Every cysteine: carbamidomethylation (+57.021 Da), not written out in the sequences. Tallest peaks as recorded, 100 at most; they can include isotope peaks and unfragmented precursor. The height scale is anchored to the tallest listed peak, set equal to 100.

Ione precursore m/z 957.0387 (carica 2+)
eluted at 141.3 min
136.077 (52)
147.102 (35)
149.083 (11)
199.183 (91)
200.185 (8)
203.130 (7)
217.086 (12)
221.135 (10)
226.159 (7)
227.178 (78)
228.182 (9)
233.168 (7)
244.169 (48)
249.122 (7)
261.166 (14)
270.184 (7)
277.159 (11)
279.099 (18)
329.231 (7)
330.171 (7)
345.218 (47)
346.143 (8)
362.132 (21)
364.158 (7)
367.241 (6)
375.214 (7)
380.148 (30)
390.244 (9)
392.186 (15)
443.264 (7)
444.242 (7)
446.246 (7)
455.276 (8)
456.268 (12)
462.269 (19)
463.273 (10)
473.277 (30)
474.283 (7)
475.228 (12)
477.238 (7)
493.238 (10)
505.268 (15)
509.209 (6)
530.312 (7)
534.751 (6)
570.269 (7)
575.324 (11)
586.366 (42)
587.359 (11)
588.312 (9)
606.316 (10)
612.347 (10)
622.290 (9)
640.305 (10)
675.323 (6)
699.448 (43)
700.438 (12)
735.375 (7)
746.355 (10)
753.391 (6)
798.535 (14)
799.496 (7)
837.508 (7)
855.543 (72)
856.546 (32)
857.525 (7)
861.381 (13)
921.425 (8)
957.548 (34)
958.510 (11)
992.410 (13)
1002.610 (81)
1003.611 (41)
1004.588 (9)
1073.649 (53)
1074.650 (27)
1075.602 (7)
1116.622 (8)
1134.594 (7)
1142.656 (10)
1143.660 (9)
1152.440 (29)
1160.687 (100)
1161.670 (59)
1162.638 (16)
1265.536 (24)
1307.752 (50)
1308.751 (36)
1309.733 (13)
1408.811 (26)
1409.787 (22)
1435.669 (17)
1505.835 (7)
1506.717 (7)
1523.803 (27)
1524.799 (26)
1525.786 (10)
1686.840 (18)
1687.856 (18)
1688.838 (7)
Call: LLYDTFSAFGVILQTPK [99%]
Modified residues: none | Formula: C92H141N19O25 | Precursor mass error: +14.8 ppm | Bond coverage: 13 of 16 | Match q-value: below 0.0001 | From protein: Splicing factor 3B subunit 4 (SF3B4, Q15427) | Observed mass: 1912.063 Da | Order not shown by the fragments: G10-V11, P16-K17
Peak assignments: 136.077 is imm. Y | 199.183 is a2 | 200.185 is a2 13C | 217.086 is int DT | 226.159 is y2-H2O | 227.178 is b2 | 228.182 is b2 13C | 244.169 is y2 | 270.184 is int GVI | 277.159 is int LY | 279.099 is int YD | 345.218 is y3 | 346.143 is int DTF-H2O | 364.158 is int DTF | 380.148 is int YDT | 390.244 is b3 | 392.186 is int LYD | 473.277 is y4 | 474.283 is y4 13C | 493.238 is int LYDT | 505.268 is b4 | 586.366 is y5 | 588.312 is b5-H2O | 606.316 is b5 | 699.448 is y6 | 735.375 is b6-H2O | 753.391 is b6 | 855.543 is y8 | 856.546 is y8 13C | 1002.610 is y9 | 1003.611 is y9 13C | 1073.649 is y10 | 1074.650 is y10 13C | 1160.687 is y11 | 1307.752 is y12 | 1308.751 is y12 13C | 1408.811 is y13

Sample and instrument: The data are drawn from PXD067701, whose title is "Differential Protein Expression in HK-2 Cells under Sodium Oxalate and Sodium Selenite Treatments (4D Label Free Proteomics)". organism=Homo sapiens. Recorded for this sample: strain: HK-2; material: cells. Protease: trypsin. Spectra from Q Exactive, fragmentation method HCD.